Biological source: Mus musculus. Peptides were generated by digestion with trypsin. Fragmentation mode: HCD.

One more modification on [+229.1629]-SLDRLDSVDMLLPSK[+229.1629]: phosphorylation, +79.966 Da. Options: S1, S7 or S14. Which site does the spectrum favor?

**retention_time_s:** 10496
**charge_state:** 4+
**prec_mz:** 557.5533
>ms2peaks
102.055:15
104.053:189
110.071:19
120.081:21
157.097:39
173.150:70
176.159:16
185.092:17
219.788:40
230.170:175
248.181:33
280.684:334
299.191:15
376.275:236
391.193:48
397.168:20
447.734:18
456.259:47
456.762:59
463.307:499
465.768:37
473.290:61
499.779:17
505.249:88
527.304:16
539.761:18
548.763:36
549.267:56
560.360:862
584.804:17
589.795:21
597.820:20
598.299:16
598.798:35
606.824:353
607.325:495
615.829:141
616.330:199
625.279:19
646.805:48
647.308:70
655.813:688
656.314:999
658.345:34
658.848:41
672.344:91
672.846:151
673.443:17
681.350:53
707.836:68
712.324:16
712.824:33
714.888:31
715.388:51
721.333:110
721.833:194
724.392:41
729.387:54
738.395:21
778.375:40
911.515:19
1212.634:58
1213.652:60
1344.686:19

The modification lies on S1, hence [+229.1629]-S[+79.9663]LDRLDSVDMLLPSK[+229.1629]. b4²⁺ at 391.193, b1 at 397.168 and b6²⁺ at 505.249 can be matched with the modification on S1, but not with it on S7. ion(s): y2 at 463.307, y3 at 560.360 and b9²⁺ at 655.813 | fits: S1 | does not fit: S14.

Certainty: very high, 99%
Peaks accounted for:
376.28  y1
463.31  y2
560.36  y3
280.68  y3²⁺
673.44  y4
397.17  b1
625.28  b3
391.19  b4²⁺
447.73  b5²⁺
505.25  b6²⁺
548.76  b7²⁺
598.30  b8²⁺
655.81  b9²⁺
721.33  b10²⁺
658.85  y10-NH3²⁺
715.39  y11-NH3²⁺
527.30  b3-H3PO4
911.52  b6-H3PO4
456.26  b6-H3PO4²⁺
499.78  b7-H3PO4²⁺
539.76  b7-H2O²⁺
1212.63  b9-H3PO4
606.82  b9-H3PO4²⁺
646.81  b9-H2O²⁺
672.34  b10-H3PO4²⁺
712.32  b10-H2O²⁺
712.82  b10-NH3²⁺
157.10  int PS-CO
185.09  int PS
104.05  M immonium
230.17  cleaved tag
607.33  b9-H3PO4²⁺ M+1
647.31  b9-H2O²⁺ M+1
656.31  b9²⁺ M+1